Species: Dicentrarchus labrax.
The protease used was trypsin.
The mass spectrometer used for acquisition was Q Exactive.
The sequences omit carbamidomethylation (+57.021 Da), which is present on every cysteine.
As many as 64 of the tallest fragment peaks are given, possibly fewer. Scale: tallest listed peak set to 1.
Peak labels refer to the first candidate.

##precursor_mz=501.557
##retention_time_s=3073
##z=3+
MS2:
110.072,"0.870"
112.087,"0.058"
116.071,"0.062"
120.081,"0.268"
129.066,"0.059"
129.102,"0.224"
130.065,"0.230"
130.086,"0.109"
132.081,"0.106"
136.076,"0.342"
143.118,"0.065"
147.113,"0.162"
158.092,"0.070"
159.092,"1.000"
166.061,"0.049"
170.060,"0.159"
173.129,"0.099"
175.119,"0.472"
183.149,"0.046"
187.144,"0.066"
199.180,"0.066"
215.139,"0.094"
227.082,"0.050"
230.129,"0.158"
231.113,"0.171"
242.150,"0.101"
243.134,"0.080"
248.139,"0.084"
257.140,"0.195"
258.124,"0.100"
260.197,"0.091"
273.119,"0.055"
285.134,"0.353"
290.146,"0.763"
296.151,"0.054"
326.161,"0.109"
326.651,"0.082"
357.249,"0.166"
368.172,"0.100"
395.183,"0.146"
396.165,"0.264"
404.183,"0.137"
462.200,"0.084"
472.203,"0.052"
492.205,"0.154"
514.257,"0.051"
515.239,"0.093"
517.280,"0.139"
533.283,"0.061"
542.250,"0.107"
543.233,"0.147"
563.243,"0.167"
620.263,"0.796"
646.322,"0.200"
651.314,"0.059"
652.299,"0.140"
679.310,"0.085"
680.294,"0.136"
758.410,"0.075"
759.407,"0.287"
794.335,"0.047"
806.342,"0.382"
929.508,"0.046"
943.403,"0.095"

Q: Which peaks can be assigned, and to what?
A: 110.07 immonium H, 112.09 immonium R-NH3, 120.08 immonium F, 129.07 GA internal, 158.09 y1-NH3, 159.09 immonium W, 175.12 y1, 248.14 a2, 257.14 FH-CO internal, 258.12 b2-H2O, 273.12 y2-NH3, 285.13 FH internal, 290.15 y2, 395.18 b3-H2O, 396.17 b3-NH3, 462.20 b7-NH3²⁺, 472.20 y8²⁺, 492.21 y4, 542.25 b4-H2O, 543.23 b4-NH3, 563.24 y5, 620.26 y6, 679.31 b5-H2O, 680.29 b5-NH3, 806.34 y7, 943.40 y8

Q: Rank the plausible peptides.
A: QFHFHWGASDDR - confident, 99%

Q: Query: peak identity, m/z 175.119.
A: m/z 175.119 is identified as y1, representing the last residue (R), charge 1+.

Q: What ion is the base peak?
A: mz=159.092; ion=immonium W; description=the immonium ion of tryptophan

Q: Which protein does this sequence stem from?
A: Carbonic anhydrase (cahz, A0A8P4KG53), residues 92 to 103.